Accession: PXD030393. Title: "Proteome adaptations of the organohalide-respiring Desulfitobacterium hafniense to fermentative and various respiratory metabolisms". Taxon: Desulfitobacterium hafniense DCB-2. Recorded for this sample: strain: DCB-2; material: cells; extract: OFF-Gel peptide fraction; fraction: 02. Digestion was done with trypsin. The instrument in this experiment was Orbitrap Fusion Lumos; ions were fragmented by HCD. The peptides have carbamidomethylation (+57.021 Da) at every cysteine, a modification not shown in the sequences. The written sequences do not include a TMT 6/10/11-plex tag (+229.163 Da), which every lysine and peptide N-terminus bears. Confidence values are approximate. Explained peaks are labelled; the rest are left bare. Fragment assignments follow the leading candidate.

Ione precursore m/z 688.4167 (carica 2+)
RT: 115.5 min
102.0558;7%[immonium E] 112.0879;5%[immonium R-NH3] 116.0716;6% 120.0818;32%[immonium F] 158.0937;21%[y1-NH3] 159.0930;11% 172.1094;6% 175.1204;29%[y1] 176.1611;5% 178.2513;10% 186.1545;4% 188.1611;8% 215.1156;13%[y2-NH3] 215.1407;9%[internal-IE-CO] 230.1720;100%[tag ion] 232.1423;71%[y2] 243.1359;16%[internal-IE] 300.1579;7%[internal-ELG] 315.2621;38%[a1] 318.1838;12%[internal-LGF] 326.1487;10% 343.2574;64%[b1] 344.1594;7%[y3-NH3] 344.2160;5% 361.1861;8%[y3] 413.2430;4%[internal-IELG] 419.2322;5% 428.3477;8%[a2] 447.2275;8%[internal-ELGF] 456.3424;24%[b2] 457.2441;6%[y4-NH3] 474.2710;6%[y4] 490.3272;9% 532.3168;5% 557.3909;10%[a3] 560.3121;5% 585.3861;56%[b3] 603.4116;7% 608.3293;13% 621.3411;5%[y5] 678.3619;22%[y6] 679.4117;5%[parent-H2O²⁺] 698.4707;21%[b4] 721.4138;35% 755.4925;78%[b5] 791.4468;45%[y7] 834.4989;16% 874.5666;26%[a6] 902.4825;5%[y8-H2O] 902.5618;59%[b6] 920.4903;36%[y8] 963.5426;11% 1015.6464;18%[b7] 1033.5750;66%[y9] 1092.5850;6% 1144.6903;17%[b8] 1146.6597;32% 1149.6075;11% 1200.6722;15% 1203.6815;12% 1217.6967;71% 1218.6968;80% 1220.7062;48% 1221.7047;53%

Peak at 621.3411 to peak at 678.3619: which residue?
The match is glycine (G): gap 57.0208, residue mass 57.0215.

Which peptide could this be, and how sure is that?
LIELGFLEGR
P(correct): 0.99
Other candidates: none

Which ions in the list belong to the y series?
y1, y2, y3, y4, y5, y6, y7, y8 and y9.